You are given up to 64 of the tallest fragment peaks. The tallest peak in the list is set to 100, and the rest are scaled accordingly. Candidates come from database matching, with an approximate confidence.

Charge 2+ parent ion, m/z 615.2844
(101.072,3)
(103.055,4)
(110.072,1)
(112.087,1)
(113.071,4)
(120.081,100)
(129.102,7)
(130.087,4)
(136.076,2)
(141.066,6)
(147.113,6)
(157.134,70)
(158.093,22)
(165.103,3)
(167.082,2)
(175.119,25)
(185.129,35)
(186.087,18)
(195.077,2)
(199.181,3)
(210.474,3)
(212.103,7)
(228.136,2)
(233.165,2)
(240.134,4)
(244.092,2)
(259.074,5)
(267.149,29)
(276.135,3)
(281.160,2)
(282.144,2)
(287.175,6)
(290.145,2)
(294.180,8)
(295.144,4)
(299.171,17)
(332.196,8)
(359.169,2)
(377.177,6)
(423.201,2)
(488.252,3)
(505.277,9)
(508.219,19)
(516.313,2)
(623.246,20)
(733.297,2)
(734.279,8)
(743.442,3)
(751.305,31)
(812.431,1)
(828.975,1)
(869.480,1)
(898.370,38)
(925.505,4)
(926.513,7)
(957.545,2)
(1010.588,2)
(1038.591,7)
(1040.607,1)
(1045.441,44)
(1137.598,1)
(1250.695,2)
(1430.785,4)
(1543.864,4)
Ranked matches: {"AIFFQDMSDR": "very strong"}
Chemical formula: C54H80N14O17S
Bond coverage: 8 of 9
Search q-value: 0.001
From protein: Pyrimidine-nucleoside phosphorylase (pdp, P39142)
Assigned peaks: {"imm Q": 101.072, "imm R-NH3": 112.087, "imm F": 120.081, "a2": 157.134, "y1-NH3": 158.093, "y1": 175.119, "b2": 185.129, "int. QD": 244.092, "int. FF-CO": 267.149, "int. FQ": 276.135, "y2": 290.145, "int. FF": 295.144, "b3": 332.196, "y3-H2O": 359.169, "y3": 377.177, "int. FFQ": 423.201, "y4": 508.219, "y5": 623.246, "y6-H2O": 733.297, "y6-NH3": 734.279, "y6": 751.305, "y7": 898.370, "y8": 1045.441}

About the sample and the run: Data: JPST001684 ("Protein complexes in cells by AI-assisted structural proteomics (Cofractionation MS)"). Taxonomy: Bacillus subtilis subsp. subtilis str. 168. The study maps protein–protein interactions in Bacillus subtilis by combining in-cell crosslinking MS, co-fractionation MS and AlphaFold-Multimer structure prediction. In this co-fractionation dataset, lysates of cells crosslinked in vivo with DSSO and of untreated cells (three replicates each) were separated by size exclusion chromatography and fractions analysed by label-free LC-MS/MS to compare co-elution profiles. Sample details: strain: 168. The digest was prepared with trypsin. Analysis was carried out on Q Exactive.